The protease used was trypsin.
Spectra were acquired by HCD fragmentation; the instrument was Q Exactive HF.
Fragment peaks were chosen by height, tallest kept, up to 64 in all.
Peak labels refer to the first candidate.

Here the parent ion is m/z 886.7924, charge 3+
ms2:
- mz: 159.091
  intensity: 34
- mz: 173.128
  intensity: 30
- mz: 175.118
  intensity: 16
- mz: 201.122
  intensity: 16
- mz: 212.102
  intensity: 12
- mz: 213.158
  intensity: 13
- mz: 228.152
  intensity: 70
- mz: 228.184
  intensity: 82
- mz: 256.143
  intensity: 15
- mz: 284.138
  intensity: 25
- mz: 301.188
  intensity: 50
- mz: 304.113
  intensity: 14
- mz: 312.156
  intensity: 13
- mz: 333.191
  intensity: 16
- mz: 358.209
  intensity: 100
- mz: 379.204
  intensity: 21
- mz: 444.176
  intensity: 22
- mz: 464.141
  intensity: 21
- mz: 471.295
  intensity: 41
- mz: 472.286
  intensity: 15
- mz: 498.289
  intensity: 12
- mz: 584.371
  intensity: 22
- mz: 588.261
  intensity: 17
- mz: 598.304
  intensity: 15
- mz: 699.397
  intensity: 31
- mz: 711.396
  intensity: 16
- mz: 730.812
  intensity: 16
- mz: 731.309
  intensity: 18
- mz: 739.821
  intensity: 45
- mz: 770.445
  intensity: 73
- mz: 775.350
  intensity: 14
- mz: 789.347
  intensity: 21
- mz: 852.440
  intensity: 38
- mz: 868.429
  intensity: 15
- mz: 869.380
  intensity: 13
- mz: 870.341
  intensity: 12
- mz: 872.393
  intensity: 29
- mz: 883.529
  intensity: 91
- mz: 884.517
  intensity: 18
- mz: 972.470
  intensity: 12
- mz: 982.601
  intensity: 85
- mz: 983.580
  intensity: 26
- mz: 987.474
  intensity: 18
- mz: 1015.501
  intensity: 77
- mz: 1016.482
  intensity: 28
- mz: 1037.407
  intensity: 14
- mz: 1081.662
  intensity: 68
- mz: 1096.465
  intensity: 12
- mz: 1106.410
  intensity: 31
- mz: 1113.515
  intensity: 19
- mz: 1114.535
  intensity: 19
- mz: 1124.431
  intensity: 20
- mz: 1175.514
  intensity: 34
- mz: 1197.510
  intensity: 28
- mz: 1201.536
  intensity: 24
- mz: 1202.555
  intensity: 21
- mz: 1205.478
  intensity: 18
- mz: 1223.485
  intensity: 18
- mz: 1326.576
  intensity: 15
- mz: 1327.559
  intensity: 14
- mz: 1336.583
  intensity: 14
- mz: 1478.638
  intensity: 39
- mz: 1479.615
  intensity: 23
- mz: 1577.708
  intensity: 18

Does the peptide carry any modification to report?
Yes, the peptide has carbamidomethylation on C9.

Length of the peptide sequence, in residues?
24 residues long.

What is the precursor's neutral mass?
It is 2657.355 Da, since (m/z − 1.00728) × 3 gives that value.

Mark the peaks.
301.19 is y3 | 358.21 is y4 | 471.30 is y5 | 584.37 is y6 | 699.40 is y7 | 770.45 is y8 | 883.53 is y9 | 982.60 is y10 | 1081.66 is y11 | 379.20 is b3 | 852.44 is b7 | 1015.50 is b8 | 1175.51 is b9 | 588.26 is b9 2+ | 1478.64 is b12 | 739.82 is b12 2+ | 1577.71 is b13 | 789.35 is b13 2+ | 730.81 is b12-H2O 2+ | 731.31 is b12-NH3 2+ | 212.10 is int. GPG | 213.16 is int. VI | 304.11 is int. TSD

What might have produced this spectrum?
LQHPQTFYC[Carbamidomethyl]TSDVVVIADILGPGK
Posterior probability: 0.99

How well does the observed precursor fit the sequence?
Computed m/z 886.7914, giving +1.1 ppm error.